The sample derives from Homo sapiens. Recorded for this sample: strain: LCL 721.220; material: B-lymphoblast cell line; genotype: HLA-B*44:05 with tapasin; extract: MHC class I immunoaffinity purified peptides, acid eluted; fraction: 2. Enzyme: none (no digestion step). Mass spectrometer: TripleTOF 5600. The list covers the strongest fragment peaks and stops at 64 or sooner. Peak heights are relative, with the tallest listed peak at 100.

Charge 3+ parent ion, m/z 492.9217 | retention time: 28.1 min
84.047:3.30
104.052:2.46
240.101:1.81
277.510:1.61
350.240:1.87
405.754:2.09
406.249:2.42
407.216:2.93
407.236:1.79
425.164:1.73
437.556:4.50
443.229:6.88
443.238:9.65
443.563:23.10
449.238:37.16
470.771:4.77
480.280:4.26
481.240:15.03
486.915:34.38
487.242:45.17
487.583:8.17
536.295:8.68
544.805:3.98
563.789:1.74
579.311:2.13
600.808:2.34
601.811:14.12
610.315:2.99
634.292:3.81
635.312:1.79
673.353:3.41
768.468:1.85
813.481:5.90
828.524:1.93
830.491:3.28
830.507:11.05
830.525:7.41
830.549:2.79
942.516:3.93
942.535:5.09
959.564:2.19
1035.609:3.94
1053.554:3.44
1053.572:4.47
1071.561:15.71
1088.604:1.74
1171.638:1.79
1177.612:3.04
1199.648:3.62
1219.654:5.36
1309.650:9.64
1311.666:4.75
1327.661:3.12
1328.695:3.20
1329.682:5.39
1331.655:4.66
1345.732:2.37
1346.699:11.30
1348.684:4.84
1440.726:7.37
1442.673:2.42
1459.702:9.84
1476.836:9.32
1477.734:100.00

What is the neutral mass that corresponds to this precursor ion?
The calculation (m/z − 1.00728) × 3 returns 1475.743 Da.

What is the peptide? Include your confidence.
{"QEMEERRIVRM": 0.99}

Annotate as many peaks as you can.
y6: 830.51
y7: 959.56
y7++: 480.28
y8: 1088.60
y8++: 544.81
y9: 1219.65
y9++: 610.32
y9+++: 407.22
y10: 1348.68
y6-NH3: 813.48
y7-NH3: 942.54
y8-NH3: 1071.56
y8-NH3++: 536.30
y9-NH3++: 601.81
y10-NH3: 1331.66
b2-H2O: 240.10
precursor-H2O+++: 486.92
precursor-NH3+++: 487.24
immonium M: 104.05